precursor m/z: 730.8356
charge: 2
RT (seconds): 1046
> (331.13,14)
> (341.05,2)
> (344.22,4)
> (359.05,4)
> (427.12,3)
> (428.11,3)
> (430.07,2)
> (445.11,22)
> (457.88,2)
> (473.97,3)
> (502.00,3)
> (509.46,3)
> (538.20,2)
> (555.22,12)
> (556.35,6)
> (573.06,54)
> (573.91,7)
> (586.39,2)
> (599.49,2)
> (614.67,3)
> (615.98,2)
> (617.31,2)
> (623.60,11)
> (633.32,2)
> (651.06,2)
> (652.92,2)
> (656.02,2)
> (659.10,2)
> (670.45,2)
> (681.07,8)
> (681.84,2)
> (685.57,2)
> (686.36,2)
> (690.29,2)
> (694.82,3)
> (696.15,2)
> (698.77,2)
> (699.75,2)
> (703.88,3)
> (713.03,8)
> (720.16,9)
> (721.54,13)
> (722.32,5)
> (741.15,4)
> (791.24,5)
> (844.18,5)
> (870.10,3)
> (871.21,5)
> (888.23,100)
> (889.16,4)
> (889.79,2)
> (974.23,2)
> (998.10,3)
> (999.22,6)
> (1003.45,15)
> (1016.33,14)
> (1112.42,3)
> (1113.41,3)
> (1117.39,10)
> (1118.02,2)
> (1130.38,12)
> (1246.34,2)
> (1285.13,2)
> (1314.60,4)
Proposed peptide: VDENDPAFQNPSK
ID confidence: 99%
Mods: none | Formula: C62H93N17O24 | Calculated mass: 1459.6579 Da | Mass error: -0.9 ppm | Measured neutral mass: 1459.657 Da
Ions assigned: 331.13 (y3), 445.11 (y4), 720.16 (y6), 791.24 (y7), 1003.45 (y9), 1117.39 (y10), 1246.34 (y11), 623.60 (y11 2+), 681.07 (y12 2+), 573.06 (b5), 741.15 (b7), 1016.33 (b9), 1130.38 (b10), 427.12 (y4-H2O), 999.22 (b9-NH3), 1112.42 (b10-H2O), 1113.41 (b10-NH3), 555.22 (y5-H2O or b5-H2O), 888.23 (y8 or b8), 721.54 (p-H2O 2+), 573.91 (b5 13C)

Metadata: The protein sample was treated with trypsin for digestion. Note that the data were acquired on Orbitrap Fusion Lumos with CID fragmentation. Fragment tolerance: 0.5 m/z.